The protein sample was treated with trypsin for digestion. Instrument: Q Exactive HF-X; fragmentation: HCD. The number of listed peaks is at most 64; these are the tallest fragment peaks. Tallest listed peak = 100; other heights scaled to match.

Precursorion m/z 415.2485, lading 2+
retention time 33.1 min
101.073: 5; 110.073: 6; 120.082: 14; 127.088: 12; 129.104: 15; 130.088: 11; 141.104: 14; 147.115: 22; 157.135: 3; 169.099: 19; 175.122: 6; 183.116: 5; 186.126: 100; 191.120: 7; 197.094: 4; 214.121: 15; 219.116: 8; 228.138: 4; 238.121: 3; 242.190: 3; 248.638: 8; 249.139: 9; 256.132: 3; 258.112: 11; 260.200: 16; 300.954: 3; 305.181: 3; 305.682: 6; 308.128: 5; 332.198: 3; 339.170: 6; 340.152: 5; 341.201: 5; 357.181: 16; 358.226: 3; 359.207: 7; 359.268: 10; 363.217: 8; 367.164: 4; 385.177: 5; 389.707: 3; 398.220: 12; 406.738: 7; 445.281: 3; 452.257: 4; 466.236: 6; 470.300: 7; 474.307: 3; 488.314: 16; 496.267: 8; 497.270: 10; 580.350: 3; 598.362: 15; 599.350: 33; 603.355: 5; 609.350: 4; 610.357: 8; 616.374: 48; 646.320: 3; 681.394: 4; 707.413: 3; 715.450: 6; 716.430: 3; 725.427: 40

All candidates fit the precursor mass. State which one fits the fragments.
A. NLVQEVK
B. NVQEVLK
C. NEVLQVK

B, which is NVQEVLK. Matched b and y ions per candidate: 3 for A, 7 for B and 2 for C.

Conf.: 0.99
Peaks accounted for: 101.073 -> imm. Q | 129.104 -> y1-H2O | 130.088 -> y1-NH3 | 147.115 -> y1 | 186.126 -> a2 | 197.094 -> b2-NH3 | 214.121 -> b2 | 228.138 -> internal-VQ | 242.190 -> y2-H2O | 258.112 -> internal-QE | 260.200 -> y2 | 339.170 -> internal-VQE-H2O | 357.181 -> internal-VQE | 358.226 -> y6^2+ | 359.268 -> y3 | 406.738 -> precursor-NH3^2+ | 470.300 -> y4-H2O | 488.314 -> y4 | 598.362 -> y5-H2O | 599.350 -> y5-NH3 | 616.374 -> y5 | 715.450 -> y6